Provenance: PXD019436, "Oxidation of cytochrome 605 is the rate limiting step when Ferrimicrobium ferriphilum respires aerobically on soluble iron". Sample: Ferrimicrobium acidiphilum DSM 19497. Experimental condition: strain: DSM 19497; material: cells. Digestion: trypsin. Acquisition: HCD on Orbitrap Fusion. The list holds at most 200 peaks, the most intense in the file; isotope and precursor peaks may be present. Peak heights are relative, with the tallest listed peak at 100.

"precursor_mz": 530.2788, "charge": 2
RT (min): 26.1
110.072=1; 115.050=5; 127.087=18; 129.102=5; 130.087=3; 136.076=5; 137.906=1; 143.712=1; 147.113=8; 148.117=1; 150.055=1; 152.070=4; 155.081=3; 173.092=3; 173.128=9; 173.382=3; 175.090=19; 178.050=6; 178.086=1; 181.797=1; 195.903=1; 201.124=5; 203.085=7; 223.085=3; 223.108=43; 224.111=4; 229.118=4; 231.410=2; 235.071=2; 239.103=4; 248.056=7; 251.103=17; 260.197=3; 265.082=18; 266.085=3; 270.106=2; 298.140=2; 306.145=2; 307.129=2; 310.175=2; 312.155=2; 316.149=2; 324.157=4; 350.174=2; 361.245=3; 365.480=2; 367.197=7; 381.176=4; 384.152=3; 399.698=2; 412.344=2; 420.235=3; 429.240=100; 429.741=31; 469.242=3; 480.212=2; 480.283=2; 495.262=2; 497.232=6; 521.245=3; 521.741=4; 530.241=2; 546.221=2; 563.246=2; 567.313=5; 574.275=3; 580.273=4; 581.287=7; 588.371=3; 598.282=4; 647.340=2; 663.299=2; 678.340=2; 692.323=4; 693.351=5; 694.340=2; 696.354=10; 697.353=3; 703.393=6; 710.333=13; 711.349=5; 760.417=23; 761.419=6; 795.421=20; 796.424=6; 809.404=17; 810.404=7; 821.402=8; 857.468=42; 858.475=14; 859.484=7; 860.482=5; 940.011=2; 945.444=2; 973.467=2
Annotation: 147.11 -> y1 +K; 260.20 -> y2 +I; 361.25 -> y3 +T; 588.37 -> y5 +NI; 703.39 -> y6 +D; 760.42 -> y7 +G; 857.47 -> y8 +P; 429.24 -> y8++; 203.09 -> b2 +AM; 129.10 -> y1-H2O; 130.09 -> y1-NH3; 420.24 -> y8-H2O++; 175.09 -> a2; 270.11 -> int PGD; 384.15 -> int PGDN; 497.23 -> int PGDNI; 598.28 -> int PGDNIT; 148.12 -> y1 iso1; 429.74 -> y8++ iso1; 761.42 -> y7 iso1; 858.48 -> y8 iso1; 859.48 -> y8 iso2; 860.48 -> y8 iso3
Best candidate: AMPGDNITIK - 99%
Mods: none
Chemical formula: C45H78N12O15S
Calculated monoisotopic mass: 1058.5430 Da
Intensity explained: 46%
Bond coverage: 7 of 9
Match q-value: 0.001
Protein match: Elongation factor Tu (tuf, A0A0D8FWX0)
Protein positions: 352-361
Specificity: one end was not made by the enzyme
Order not shown by the fragments: A1-M2, N6-I7